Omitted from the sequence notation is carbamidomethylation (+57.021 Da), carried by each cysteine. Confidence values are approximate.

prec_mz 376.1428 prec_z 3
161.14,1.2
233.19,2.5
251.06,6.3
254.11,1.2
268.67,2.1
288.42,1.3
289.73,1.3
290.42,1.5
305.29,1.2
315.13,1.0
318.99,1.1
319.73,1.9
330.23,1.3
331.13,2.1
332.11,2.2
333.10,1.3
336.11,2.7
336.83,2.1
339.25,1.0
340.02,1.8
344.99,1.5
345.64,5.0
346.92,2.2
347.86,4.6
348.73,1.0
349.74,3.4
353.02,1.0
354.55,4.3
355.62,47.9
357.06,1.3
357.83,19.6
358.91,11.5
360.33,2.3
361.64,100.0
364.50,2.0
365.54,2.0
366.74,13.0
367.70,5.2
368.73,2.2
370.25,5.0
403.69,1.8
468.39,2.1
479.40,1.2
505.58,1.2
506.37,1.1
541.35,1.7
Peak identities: no ion series assigned
Likeliest peptide: no confident match
Neutral mass: 1125.407 Da

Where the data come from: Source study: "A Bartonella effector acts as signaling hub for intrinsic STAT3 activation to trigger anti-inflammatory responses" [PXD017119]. The sample was obtained from Mus musculus. Experimental condition: strain: JAWS II; extract: TiO2 phosphopeptide enrichment. For these measurements the instrument was LTQ Orbitrap Elite. Fragments were measured at unit resolution, so match them within 0.5 m/z.